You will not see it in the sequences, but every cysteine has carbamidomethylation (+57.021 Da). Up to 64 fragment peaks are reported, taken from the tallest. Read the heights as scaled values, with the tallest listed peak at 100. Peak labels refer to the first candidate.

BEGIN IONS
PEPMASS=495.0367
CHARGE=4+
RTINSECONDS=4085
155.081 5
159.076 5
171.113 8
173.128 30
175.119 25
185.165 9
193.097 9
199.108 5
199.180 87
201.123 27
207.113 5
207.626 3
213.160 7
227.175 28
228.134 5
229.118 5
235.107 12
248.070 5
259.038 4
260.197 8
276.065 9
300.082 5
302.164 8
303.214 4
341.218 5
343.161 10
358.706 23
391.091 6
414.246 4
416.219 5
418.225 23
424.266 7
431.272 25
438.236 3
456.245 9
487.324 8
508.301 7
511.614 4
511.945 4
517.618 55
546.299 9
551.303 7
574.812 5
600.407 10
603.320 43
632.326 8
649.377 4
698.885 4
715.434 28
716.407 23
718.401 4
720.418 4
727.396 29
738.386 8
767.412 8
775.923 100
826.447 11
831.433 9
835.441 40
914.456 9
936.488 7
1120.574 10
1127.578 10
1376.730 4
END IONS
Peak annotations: 175.12 -> y1 +R; 303.21 -> y2 +K; 431.27 -> y3 +Q; 546.30 -> y4 +D; 603.32 -> y5 +G; 302.16 -> y5 2+; 716.41 -> y6 +L; 358.71 -> y6 2+; 831.43 -> y7 +D; 416.22 -> y7 2+; 1127.58 -> y11; 698.89 -> y13 2+ +IR; 727.40 -> y14 2+ +G; 775.92 -> y15 2+ +P; 517.62 -> y15 3+; 826.45 -> y16 2+ +T; 551.30 -> y16 3+; 227.18 -> b2 +LI; 414.25 -> y3-NH3; 207.63 -> y3-NH3 2+; 767.41 -> y15-NH3 2+; 199.18 -> a2; 155.08 -> internal PG; 171.11 -> internal GI; 173.13 -> internal VT-CO; 185.17 -> internal IV-CO; 199.11 -> internal TP; 201.12 -> internal VT; 213.16 -> internal IV; 229.12 -> internal DL; 424.27 -> internal PGIR
Best match: LIVTPGIRPAGADLGDQKR (near certain, 99%)
Modifications: none
Molecular formula: C86H149N27O26
Calculated monoisotopic mass: 1976.1167 Da
Error: +0.5 ppm
Matched intensity: 69%
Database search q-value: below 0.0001
From protein: Orotidine 5'-phosphate decarboxylase (pyrF, Q5LND3)
Location: 173-191
Observed mass: 1976.118 Da

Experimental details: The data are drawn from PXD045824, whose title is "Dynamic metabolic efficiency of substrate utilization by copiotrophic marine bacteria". Species in the dataset: Alteromonas macleodii and Ruegeria pomeroyi DSS-3. Protein extracts, tryptic digest; trap and C18 Reprosil-Gold nanoLC column, 190 min formic acid/acetonitrile gradient; Orbitrap Fusion, orbitrap MS1 at 240000 resolution, data-dependent ion-trap MS/MS, label-free. Protein digestion was performed with trypsin. The data come from Orbitrap Fusion.